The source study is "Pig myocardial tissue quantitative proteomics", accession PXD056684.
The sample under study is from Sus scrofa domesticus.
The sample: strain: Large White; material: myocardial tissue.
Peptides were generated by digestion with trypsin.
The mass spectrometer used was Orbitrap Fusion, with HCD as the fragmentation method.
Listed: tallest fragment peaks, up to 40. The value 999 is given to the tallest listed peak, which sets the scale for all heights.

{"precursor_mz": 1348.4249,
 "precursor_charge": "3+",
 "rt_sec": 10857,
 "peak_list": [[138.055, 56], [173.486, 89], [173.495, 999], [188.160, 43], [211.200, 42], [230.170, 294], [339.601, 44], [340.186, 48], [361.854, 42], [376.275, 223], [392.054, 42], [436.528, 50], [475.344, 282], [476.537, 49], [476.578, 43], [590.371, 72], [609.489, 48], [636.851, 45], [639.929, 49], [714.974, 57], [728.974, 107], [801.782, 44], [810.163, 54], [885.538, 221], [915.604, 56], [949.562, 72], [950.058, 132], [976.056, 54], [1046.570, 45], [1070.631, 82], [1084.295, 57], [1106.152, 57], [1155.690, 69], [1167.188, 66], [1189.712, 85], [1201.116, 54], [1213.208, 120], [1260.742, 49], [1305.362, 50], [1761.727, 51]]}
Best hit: (tmt)-LGASK(tmt)PSK(tmt)PTDEIQAVDTQEAPEIFLDVK(tmt) (90%)
Modified residues: a TMT 6/10/11-plex tag on the N-terminus, a TMT 6/10/11-plex tag on K5, a TMT 6/10/11-plex tag on K8 and a TMT 6/10/11-plex tag on K29
Elemental formula: C170[13C]16H304N38[15N]4O56
Intensity explained: 46%
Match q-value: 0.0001
Order not shown by the fragments: L1-K5, P6-K8, P9-D11, I13-Q14, T18-E20, P22-L26
Labelled peaks:
376.275  y1
475.344  y2
590.371  y3
1189.712  y8
1260.742  y9
915.604  b5
728.974  b8++
885.538  b11++
950.058  b12++
1070.631  b14++
1106.152  b15++
1155.690  b16++
1213.208  b17++
340.186  internal PEI
230.170  intact tag